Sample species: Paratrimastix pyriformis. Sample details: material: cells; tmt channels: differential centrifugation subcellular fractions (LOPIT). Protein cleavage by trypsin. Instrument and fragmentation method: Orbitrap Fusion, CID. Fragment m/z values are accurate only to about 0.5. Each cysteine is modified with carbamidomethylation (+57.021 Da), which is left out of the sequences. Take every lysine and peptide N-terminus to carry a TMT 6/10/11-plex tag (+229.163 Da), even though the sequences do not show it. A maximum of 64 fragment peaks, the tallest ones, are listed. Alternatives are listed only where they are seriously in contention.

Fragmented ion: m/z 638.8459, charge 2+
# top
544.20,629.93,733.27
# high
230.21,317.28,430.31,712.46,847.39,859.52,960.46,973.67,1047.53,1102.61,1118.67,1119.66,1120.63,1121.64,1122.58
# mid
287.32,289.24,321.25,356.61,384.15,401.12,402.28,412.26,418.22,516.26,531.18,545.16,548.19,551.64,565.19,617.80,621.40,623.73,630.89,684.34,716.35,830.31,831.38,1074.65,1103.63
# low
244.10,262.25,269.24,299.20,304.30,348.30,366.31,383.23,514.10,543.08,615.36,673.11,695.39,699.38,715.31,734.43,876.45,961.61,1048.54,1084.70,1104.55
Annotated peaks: 304.30: y2 +ER; 418.22: y3 +N; 733.27: y6 +PAF; 847.39: y7 +N; 960.46: y8 +L; 317.28: b1 +S; 430.31: b2 +L; 544.20: b3 +N; 712.46: b5 +PA; 859.52: b6 +F; 973.67: b7 +N; 1102.61: b8 +E; 401.12: y3-NH3; 548.19: y4-NH3; 715.31: y6-H2O; 716.35: y6-NH3; 830.31: y7-NH3; 412.26: b2-H2O; 695.39: b5-NH3; 1084.70: b8-H2O; 289.24: a1; 402.28: a2; 516.26: a3; 1074.65: a8; 629.93: p-H2O²⁺; 545.16: b3 isotope; 734.43: y6 isotope; 961.61: y8 isotope; 1103.63: b8 isotope
First choice: SLNPAFNER, probability 0.99
Formula: C53[13C]4H90N15[15N]O17; Theoretical neutral mass: 1275.6774 Da; Share of listed intensity explained: 67%; Neutral mass: 1275.677 Da